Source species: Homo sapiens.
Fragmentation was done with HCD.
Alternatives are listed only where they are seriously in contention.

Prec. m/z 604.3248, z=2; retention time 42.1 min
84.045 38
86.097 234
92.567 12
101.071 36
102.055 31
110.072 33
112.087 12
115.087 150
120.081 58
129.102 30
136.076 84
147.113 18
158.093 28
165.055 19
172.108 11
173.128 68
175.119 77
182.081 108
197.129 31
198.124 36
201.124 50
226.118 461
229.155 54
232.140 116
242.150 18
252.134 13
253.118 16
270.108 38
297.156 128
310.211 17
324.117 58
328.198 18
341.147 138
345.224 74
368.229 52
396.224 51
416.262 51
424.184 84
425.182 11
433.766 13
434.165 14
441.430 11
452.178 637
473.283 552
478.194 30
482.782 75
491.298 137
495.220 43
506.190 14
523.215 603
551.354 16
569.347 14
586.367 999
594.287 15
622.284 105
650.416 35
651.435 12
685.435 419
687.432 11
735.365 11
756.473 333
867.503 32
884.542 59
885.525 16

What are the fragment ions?
y1 175.119; y2 232.140; y3 345.224; y4 416.262; y5 473.283; y6 586.367; y7 685.435; y8 756.473; y10 2+ 491.298; b3 324.117; b4 452.178; b5 523.215; b6 622.284; b7 735.365; y1-NH3 158.093; y3-NH3 328.198; y9-NH3 867.503; y10-NH3 2+ 482.782; b4-H2O 434.165; b5-NH3 506.190; a1 84.045; a4 424.184; a5 495.220; a6 594.287; internal-PQ-CO 198.124; internal-PQ 226.118; internal-LGA 242.150; internal-PQA 297.156; internal-DPQ 341.147; internal-PQAV 396.224; L/I immonium 86.097; Q immonium 101.071; R-NH3 immonium 112.087

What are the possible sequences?
[Gln->pyro-Glu]-QDPQAVLGALGR - confident, 99%

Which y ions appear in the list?
y1, y2, y3, y4, y5, y6, y7, y8 and y10.

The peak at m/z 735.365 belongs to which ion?
The signal at m/z 735.365 corresponds to b7, namely the first 7 residues (QDPQAVL), charge 1+.